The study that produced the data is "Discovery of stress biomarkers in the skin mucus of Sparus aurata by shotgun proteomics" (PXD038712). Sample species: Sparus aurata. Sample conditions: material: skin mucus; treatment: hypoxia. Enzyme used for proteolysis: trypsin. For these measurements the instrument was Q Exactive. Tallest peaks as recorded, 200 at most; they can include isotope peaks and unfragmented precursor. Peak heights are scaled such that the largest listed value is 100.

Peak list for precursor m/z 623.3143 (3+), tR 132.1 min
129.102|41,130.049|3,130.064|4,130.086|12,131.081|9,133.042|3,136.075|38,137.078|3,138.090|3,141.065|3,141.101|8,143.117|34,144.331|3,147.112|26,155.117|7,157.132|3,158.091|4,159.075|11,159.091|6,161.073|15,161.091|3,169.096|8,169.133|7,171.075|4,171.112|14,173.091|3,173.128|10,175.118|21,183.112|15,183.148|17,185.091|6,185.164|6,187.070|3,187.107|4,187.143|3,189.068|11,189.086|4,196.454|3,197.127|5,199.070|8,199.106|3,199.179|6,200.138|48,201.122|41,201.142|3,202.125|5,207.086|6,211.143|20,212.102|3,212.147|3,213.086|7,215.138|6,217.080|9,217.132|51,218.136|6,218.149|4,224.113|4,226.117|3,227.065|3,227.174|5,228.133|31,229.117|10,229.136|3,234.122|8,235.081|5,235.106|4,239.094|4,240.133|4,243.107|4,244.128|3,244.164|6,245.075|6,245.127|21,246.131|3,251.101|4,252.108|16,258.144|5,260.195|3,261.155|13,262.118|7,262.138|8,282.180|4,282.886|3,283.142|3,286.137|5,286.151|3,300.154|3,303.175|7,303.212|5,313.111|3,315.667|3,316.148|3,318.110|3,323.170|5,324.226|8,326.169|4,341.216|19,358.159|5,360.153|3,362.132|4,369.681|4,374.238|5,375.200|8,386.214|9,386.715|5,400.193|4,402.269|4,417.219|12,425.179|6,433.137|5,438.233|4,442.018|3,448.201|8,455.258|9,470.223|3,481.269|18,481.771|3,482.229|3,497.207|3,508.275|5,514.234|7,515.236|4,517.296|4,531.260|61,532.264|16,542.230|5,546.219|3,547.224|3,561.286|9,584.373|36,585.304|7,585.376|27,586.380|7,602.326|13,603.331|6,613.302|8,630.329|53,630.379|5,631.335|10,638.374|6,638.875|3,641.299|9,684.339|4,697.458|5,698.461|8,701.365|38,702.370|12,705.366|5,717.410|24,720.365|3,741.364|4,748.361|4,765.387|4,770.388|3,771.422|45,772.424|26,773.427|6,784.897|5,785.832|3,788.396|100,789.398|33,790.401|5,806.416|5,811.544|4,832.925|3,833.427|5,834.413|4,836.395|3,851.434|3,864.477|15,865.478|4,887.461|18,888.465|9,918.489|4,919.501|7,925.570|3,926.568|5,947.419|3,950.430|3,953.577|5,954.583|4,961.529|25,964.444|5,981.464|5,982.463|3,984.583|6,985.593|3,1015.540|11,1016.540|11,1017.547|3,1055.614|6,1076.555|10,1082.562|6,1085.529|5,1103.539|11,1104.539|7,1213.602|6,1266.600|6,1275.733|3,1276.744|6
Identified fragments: y1 at 175.118 | y2 at 303.175 | y3 at 417.219 | y4 at 531.260 | y5 at 630.329 | y5++ at 315.667 | y6 at 701.365 | y7 at 788.396 | y8 at 887.461 | y10 at 1103.539 | y11 at 1266.600 | b2 at 228.133 | b3 at 341.216 | b4 at 455.258 | b5 at 602.326 | b6 at 765.387 | b8 at 981.464 | y1-NH3 at 158.091 | y2-NH3 at 286.151 | y3-NH3 at 400.193 | y4-NH3 at 514.234 | y5-NH3 at 613.302 | y6-NH3 at 684.339 | y7-H2O at 770.388 | y10-H2O at 1085.529 | b4-NH3 at 438.233 | b5-NH3 at 585.304 | b6-NH3 at 748.361 | b7-H2O at 834.413 | b8-NH3 at 964.444 | a2 at 200.138 | int(VSA-H2O) at 240.133 | int(VSA) at 258.144 | int(SEV) at 316.148 | int(LNF) at 375.200 | int(NFY) at 425.179 | imm(Y) at 136.075 | imm(Y) isotope at 137.078 | a2 isotope at 201.142 | b2 isotope at 229.136 | y4-NH3 isotope at 515.236 | y4 isotope at 532.264 | b5 isotope at 603.331 | y5 isotope at 631.335 | y6 isotope at 702.370 | y7 isotope at 789.398 | y7 2nd isotope at 790.401 | y8 isotope at 888.465 | b8 isotope at 982.463 | y10 isotope at 1104.539
Top hit: NLLNFYSEVSAVNNQR, 0.99
Modified residues: none
Elemental formula: C81H126N24O27
Calculated mass: 1866.9224 Da
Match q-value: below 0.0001
From protein: Envoplakin-like (LOC115575925, A0A671TZM8)
Location: 543-558
Organism: Sparus aurata
Neutral mass: 1866.921 Da
Residues whose order the peaks leave open: N1-L2, S7-E8
Probably mixed in: GMEDLIPLINK [z=2] - y1 at 147.112 | b2 at 189.068 | y2 at 261.155 | b3 at 318.110 | y3 at 374.238 | b4 at 433.137 | b5 at 546.219 | y5 at 584.373 | y6 at 697.458 | y8 at 925.570